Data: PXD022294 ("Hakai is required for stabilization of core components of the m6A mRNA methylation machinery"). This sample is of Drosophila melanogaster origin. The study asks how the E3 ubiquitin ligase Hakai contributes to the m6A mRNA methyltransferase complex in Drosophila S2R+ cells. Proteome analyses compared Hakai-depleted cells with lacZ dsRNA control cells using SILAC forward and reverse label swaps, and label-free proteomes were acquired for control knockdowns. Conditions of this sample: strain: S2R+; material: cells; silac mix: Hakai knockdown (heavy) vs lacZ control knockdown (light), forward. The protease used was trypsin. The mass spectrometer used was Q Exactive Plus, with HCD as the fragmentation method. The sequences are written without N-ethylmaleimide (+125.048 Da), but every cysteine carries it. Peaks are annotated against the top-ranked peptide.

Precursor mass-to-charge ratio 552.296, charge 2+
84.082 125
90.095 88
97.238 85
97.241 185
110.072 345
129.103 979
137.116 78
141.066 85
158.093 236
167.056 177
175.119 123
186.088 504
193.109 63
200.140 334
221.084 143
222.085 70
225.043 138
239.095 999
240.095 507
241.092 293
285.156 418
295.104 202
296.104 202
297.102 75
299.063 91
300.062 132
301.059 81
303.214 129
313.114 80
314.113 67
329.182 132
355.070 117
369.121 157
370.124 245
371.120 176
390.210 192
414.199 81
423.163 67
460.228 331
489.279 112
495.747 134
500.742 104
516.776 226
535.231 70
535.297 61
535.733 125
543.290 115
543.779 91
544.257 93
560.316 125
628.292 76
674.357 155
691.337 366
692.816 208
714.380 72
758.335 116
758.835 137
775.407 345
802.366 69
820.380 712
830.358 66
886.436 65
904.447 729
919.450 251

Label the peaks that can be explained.
84.08 imm. K-NH3, 158.09 y1-NH3, 175.12 y1, 200.14 b2, 285.16 internal NAV, 329.18 b3, 390.21 y3, 489.28 y4, 516.78 y9++, 543.29 p-H2O++, 543.78 p-NH3++, 560.32 y5, 674.36 y6, 714.38 b7, 775.41 y7, 886.44 y8-H2O, 904.45 y8

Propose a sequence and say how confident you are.
AKETNAVSQR [confident, 99%]